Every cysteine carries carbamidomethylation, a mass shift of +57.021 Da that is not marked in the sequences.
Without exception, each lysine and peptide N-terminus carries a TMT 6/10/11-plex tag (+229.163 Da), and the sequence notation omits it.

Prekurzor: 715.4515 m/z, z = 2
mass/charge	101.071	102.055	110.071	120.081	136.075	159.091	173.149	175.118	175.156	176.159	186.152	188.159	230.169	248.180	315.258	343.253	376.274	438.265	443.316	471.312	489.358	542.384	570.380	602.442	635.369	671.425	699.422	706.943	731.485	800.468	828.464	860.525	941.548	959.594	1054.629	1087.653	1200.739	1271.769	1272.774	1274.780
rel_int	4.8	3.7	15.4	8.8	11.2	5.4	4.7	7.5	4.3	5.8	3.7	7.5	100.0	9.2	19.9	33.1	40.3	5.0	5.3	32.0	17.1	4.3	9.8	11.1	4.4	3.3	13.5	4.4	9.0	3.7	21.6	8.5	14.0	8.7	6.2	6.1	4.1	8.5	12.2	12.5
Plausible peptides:
- LQVEELLK (prob. 0.95)
Mods: only the fixed ones; Precursor error: -5.1 ppm; Matched intensity: 74%; Bonds covered: 7 of 7; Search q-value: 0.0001; Measured neutral mass: 1428.888 Da
Ions assigned: {"101.071": "immonium Q", "102.055": "immonium E", "230.169": "whole tag", "315.258": "a(1)", "343.253": "b(1)", "376.274": "y(1)", "443.316": "a(2)", "471.312": "b(2)", "489.358": "y(2)", "542.384": "a(3)", "570.380": "b(3)", "602.442": "y(3)", "671.425": "a(4)", "699.422": "b(4)", "706.943": "precursor-NH3²⁺", "731.485": "y(4)", "800.468": "a(5)", "828.464": "b(5)", "860.525": "y(5)", "941.548": "b(6)", "959.594": "y(6)", "1054.629": "b(7)", "1087.653": "y(7)"}

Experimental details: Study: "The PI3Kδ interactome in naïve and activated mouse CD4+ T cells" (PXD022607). The sample was sourced from Mus musculus. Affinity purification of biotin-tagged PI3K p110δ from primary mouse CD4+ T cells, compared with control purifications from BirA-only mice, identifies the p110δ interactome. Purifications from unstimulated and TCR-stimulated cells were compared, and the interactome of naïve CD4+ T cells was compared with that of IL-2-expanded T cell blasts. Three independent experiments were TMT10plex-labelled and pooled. The sample: material: CD4+ T cell blasts; extract: streptavidin affinity purification; mixed: p110δ-AviTag vs control pull-down, unstimulated vs TCR-stimulated. Protein cleavage by trypsin. The mass spectrometer used was Q Exactive Plus, with HCD as the fragmentation method.